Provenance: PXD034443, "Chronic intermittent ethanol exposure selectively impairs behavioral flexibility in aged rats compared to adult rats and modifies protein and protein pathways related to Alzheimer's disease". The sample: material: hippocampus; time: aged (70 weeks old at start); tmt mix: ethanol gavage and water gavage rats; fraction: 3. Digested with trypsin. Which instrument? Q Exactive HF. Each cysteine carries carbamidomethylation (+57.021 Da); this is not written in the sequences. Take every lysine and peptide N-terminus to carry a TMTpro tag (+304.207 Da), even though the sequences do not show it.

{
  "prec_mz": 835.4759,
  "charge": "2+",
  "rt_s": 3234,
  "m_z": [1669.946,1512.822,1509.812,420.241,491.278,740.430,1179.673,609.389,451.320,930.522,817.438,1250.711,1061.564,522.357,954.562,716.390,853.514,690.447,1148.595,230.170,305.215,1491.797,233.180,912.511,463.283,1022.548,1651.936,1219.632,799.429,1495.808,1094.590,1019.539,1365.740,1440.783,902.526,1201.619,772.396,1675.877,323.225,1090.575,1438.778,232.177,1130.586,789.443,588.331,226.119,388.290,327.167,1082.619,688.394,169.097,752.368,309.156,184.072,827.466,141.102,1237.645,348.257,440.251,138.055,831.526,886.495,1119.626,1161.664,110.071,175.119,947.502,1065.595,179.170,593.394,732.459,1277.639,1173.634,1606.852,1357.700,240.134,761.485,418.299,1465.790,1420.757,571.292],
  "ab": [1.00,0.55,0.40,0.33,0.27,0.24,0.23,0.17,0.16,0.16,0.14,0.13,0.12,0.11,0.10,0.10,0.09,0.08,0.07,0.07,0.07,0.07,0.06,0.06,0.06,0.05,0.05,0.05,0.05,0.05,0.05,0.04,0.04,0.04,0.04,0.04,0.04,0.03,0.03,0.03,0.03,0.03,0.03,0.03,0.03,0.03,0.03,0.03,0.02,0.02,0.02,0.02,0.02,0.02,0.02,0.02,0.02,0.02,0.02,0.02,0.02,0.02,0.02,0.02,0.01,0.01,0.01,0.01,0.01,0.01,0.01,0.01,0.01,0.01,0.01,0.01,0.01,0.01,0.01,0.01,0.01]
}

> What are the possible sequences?
DAPQTIMSAK
P(correct): 99%
Also possible: n/a

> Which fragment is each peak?
451.32 [y1], 522.36 [y2], 609.39 [y3], 740.43 [y4], 853.51 [y5], 954.56 [y6], 1082.62 [y7], 1179.67 [y8], 1250.71 [y9], 420.24 [b1], 491.28 [b2], 588.33 [b3], 716.39 [b4], 817.44 [b5], 930.52 [b6], 1061.56 [b7], 1148.60 [b8], 1219.63 [b9], 1065.60 [y7-NH3], 1161.66 [y8-H2O], 799.43 [b5-H2O], 912.51 [b6-H2O], 1130.59 [b8-H2O], 1201.62 [b9-H2O], 463.28 [a2], 688.39 [a4], 789.44 [a5], 902.53 [a6], 1669.95 [prec], 141.10 [int(AP-CO)], 169.10 [int(AP)], 226.12 [int(PQ)], 309.16 [int(PQT-H2O)], 327.17 [int(PQT)], 440.25 [int(PQTI)], 571.29 [int(PQTIM)], 305.22 [cleaved tag]